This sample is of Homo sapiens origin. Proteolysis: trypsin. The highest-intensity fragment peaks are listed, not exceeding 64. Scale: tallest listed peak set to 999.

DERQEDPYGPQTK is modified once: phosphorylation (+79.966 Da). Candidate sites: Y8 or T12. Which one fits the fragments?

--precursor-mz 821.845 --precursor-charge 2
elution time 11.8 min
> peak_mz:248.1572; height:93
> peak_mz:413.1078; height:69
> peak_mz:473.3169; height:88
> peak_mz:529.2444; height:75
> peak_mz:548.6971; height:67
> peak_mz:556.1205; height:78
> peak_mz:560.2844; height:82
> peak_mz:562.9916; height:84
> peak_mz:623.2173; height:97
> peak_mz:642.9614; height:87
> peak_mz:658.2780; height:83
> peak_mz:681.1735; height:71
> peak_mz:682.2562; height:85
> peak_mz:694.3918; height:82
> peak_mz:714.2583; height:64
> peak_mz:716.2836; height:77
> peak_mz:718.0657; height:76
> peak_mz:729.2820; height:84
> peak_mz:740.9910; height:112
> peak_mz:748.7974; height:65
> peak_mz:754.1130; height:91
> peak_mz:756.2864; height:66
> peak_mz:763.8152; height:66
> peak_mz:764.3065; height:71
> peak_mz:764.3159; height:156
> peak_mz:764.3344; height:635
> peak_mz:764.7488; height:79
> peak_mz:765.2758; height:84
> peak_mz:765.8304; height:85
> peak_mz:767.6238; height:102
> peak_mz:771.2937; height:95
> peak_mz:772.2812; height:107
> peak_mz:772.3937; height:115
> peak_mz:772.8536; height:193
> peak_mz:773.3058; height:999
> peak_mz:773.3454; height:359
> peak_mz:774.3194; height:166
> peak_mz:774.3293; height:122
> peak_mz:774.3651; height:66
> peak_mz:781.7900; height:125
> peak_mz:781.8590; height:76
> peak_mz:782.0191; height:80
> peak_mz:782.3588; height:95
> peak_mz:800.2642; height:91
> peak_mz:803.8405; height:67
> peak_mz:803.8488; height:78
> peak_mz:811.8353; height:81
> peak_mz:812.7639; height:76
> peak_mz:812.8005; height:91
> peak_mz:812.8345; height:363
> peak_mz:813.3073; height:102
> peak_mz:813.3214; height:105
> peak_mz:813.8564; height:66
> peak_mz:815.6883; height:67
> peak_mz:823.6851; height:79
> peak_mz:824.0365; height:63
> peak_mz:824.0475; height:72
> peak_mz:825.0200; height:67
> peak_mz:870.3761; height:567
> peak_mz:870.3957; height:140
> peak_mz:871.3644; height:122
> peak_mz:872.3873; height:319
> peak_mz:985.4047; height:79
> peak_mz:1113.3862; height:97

The peptide is DERQEDPY[+79.9663]GPQTK, with the modification on Y8. Y8 accounts for y2 at 248.1572 and b8 at 1113.3862, which T12 cannot do.

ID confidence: secure, 98%
Annotation:
ion	m/z
y2	248.1572
b4	529.2444
b5	658.2780
b12²⁺	748.7974
b6-NH3	756.2864
y12²⁺	764.3344
p-H3PO4²⁺	772.8536
b6	773.3058
p-H2O²⁺	812.8345
p-NH3²⁺	813.3214
b7	870.3761
y8	985.4047
b8	1113.3862